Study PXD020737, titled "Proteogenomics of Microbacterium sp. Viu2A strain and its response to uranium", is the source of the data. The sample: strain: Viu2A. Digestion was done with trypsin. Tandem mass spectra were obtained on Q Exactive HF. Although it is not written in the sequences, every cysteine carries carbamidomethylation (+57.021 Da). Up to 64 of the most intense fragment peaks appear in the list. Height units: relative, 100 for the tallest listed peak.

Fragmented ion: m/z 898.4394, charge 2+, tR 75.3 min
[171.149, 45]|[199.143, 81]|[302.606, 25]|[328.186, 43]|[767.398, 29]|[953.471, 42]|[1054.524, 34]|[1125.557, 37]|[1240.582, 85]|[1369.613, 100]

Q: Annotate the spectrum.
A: 767.398 y7, 953.471 y9 +AD, 1054.524 y10 +T, 1125.557 y11 +A, 1240.582 y12 +D, 1369.613 y13 +E, 199.143 b2 +VV, 328.186 b3 +E, 171.149 a2

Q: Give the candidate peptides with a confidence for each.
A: VVEVEDATADYVASATR
Estimated probability: 0.99

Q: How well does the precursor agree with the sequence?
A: The expected m/z is 898.4391, making the error +0.4 ppm.